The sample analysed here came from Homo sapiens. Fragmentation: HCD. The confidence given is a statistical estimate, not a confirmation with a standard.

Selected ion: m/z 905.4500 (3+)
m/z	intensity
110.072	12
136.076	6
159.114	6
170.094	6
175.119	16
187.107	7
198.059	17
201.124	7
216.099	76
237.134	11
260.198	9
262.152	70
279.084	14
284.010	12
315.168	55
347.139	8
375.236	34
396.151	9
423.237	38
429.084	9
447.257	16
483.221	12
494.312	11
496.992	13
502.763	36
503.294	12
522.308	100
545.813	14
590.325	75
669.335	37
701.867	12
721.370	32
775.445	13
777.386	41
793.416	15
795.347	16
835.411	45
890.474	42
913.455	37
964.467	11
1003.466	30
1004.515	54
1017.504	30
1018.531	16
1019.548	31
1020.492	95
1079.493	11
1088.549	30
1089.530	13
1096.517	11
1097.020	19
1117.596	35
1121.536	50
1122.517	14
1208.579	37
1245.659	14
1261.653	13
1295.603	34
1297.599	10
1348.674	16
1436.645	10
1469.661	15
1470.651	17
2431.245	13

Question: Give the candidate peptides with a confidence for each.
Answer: SVVHVPGVNDIQSSSSTGQNMSQISR
Conf.: 0.99

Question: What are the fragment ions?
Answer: 175.119 = y1; 262.152 = y2; 375.236 = y3; 503.294 = y4; 590.325 = y5; 721.370 = y6; 835.411 = y7; 1020.492 = y9; 1121.536 = y10; 1208.579 = y11; 1295.603 = y12; 1469.661 = y14; 1097.020 = y21++; 187.107 = b2; 423.237 = b4; 522.308 = b5; 775.445 = b8; 1004.515 = b10; 502.763 = b10++; 1117.596 = b11; 1245.659 = b12; 1003.466 = y9-NH3; 159.114 = a2; 494.312 = a5; 201.124 = internal-IS; 216.099 = internal-QS; 237.134 = internal-VH; 347.139 = internal-MSQ; 483.221 = internal-PGVND; 110.072 = imm. H

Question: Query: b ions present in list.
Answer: b2, b4, b5, b8, b10, b11 and b12.

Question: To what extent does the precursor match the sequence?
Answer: Theoretical m/z = 905.4436, thus error = +7.1 ppm.